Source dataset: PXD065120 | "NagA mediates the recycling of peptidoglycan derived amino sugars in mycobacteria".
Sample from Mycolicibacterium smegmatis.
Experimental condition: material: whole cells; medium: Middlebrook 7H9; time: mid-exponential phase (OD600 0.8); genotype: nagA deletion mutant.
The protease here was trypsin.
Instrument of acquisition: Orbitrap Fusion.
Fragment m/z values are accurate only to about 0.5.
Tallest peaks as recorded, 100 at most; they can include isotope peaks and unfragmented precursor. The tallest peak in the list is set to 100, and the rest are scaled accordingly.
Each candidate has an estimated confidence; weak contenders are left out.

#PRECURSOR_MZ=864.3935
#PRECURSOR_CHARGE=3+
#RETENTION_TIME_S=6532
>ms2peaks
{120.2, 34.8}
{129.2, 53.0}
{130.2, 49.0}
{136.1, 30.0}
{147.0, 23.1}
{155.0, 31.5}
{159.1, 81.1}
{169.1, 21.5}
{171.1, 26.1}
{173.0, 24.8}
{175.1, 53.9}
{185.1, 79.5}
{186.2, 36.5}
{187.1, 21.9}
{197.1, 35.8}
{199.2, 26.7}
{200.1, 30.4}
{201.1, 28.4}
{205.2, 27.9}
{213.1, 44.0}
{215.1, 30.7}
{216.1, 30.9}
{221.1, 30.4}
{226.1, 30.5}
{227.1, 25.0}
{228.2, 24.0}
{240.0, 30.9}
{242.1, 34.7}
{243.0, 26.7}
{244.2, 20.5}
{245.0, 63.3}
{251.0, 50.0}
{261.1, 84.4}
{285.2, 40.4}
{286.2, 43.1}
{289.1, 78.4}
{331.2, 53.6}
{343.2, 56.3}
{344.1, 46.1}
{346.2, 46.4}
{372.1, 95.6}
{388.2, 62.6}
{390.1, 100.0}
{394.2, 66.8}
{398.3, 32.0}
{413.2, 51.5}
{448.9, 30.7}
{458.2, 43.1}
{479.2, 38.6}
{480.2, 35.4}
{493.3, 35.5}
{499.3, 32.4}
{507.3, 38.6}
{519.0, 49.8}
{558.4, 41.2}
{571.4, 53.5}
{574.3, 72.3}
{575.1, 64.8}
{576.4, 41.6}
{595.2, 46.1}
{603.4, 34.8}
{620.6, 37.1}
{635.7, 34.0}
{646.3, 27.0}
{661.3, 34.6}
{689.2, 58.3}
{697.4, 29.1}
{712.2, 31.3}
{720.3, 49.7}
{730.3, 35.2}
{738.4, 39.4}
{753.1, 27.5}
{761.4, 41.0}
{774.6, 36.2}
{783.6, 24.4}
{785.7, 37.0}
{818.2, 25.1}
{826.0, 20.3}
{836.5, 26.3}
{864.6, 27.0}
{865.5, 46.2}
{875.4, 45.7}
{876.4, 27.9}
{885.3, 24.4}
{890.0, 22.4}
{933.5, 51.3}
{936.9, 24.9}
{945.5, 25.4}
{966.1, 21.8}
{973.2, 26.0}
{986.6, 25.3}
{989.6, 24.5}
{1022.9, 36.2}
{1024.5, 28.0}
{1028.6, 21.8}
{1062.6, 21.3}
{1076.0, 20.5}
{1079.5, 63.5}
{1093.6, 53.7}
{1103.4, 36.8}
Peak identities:
y1 +R 175.1
y3 +GG 289.1
y4 +V 388.2
y5 +W 574.3
y6 +D 689.2
y7 +W 875.4
y9 +GF 1079.5
y16^2+ 966.1
b2 +LV 213.1
b6 661.3
b9 +INT 989.6
a2 185.1
Imm-W 159.1
y7 isotope 876.4
Hits:
  LVDEFGINTDNM[Oxidation]FGFWDWVGGR (confident)
Mods: oxidation on M12 | Elemental formula: C119H163N29O35S | Calculated mass: 2590.1587 Da | Precursor mass error: -0.0 ppm | Matched intensity: 19% | Backbone bonds with an ion: 10 of 21 | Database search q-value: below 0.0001 | Taxon: Mycolicibacterium smegmatis | Precursor neutral mass: 2590.159 Da | Order not fixed by the main ion series: L1-V2, D3-G6, I7-T9, D10-F13, G14-F15